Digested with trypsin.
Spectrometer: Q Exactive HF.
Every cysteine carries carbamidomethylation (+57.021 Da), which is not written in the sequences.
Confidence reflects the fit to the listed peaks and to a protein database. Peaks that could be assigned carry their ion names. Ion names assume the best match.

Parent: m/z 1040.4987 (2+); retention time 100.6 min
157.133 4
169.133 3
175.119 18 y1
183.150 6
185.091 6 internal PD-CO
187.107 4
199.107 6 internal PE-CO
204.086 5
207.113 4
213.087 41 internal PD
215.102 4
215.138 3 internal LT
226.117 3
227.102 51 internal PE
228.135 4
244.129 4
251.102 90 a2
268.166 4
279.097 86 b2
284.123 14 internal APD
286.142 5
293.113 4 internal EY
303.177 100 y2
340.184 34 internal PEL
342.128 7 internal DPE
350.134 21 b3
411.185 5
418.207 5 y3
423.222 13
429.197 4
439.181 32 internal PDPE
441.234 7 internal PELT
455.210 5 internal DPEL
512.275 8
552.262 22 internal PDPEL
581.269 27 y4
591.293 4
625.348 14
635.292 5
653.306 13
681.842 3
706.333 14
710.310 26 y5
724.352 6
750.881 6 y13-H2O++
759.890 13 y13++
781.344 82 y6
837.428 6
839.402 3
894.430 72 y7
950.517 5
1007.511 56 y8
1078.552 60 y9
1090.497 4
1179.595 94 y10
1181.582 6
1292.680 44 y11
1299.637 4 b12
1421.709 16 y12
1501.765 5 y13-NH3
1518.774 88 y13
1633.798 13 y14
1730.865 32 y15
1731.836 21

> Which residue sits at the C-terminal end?
R = arginine.

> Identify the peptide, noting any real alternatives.
DYAPDPELTALLAEYDQR
Match confidence: 99%

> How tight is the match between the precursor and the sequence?
A theoretical m/z of 1040.4971 puts the error at +1.5 ppm.

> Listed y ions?
y1, y2, y3, y4, y5, y6, y7, y8, y9, y10, y11, y12, y13, y14 and y15.

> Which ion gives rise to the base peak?
mz=303.177; ion=y2; description=the last 2 residues (QR), charge 1+